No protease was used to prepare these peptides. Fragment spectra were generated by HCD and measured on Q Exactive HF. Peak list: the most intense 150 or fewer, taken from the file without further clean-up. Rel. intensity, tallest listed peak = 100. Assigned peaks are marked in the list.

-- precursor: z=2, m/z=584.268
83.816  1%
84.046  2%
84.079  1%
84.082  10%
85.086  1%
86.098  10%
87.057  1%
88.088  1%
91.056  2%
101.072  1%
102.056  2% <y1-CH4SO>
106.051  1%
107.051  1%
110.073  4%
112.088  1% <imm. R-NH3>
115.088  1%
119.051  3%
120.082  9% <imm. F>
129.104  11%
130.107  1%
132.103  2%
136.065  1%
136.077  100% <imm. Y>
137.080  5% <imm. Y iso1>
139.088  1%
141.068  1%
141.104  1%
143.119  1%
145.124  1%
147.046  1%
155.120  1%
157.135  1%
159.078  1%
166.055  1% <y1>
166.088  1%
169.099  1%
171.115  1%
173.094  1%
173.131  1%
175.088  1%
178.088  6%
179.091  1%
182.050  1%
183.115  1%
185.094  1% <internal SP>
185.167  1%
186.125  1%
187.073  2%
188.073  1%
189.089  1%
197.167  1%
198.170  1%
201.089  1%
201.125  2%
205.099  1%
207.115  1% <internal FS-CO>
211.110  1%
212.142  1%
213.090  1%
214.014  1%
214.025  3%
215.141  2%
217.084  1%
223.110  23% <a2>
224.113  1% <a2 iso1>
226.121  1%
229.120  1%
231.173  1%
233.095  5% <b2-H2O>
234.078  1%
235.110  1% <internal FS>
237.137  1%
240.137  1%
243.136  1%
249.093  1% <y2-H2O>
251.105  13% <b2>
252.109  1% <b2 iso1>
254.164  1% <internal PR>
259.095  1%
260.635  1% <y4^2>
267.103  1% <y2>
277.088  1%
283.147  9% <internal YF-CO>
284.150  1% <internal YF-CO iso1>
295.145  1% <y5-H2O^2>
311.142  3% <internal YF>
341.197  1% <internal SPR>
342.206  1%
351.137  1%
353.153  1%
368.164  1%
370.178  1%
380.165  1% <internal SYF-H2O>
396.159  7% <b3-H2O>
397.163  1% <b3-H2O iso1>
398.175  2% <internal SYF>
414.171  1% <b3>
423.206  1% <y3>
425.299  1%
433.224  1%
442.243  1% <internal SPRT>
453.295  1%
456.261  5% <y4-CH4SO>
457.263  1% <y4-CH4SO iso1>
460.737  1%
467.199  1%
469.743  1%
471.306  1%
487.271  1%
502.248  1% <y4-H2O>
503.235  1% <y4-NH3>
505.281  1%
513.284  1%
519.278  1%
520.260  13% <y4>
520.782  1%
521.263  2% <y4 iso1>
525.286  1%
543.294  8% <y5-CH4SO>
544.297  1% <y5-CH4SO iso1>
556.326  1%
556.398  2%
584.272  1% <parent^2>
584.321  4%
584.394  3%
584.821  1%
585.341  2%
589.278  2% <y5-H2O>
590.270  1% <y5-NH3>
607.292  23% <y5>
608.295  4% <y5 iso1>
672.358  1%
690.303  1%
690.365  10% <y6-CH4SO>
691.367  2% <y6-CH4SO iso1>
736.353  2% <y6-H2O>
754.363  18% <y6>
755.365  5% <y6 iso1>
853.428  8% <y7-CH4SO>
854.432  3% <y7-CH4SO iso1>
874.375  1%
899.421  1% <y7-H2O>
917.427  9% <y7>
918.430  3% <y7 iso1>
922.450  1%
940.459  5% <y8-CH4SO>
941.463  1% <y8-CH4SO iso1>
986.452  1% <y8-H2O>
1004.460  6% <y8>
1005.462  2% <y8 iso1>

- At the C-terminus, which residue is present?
  Methionine (M).

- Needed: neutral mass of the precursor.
  Computed: 1166.521 Da. Method: (m/z − 1.00728) × 2.

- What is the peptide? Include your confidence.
  YSYFSPRTM[+15.9949], 99%

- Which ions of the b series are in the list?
  b2 and b3.

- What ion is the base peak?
  m/z: 136.077 | Ion: imm. Y | Description: the immonium ion of tyrosine

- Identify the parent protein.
  Condensin complex subunit 2 (NCAPH, Q15003), residues 428 to 436.

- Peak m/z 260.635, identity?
  The ion observed at m/z 260.635 is y4^2. It represents the last 4 residues (PRTM), charge 2+.